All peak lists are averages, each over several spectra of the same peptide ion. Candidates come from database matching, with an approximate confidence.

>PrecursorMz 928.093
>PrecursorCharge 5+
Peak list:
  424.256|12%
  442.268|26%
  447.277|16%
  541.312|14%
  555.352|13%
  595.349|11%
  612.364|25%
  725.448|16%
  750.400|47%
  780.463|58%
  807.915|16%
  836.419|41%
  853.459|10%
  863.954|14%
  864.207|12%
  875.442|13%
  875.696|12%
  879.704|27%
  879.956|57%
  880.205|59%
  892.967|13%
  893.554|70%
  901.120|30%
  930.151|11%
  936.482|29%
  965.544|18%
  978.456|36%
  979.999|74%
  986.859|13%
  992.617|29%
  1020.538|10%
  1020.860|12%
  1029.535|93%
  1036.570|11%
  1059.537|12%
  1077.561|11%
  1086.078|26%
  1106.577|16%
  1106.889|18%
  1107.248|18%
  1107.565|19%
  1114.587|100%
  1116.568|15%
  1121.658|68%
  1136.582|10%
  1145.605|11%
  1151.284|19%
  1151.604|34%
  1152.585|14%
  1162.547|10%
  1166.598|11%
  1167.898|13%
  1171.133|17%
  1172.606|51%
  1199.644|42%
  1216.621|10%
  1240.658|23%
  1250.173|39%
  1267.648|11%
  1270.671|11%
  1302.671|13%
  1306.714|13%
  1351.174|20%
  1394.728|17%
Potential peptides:
1. GVLKPGVELVEPTSGNTGIALAYVAAARGYKLTLTM[Oxidation]PETM[Oxidation]SIER - high
Modifications: oxidation on M36 and oxidation on M40 | Protein: Cysteine synthase A (cysK, P0ABK5) | Order not shown by the fragments: G1-E8, P12-T13, G15-N16, G18-I19, A20-L21, A22-A27, R28-M36, P37-R44
Identified fragments: b9(2+) at 447.277 | internal-PGVELV at 595.349 | b8 at 780.463 | b9 at 893.554 | y25(3+) at 930.151 | y8 at 978.456 | y27(3+) at 986.859 | b10 at 992.617 | y28(3+) at 1020.538 | y28(3+) iso1 at 1020.860 | y17(2+) at 1029.535 | y30(3+) at 1077.561 | y31(3+) at 1106.577 | b11 at 1121.658 | y10-CH4SO at 1162.547 | y33(3+) at 1172.606 | y23-CH4SO(2+) at 1270.671 | y23(2+) at 1302.671 | y25(2+) at 1394.728

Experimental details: Source species: Escherichia coli. Precursors were fragmented using HCD.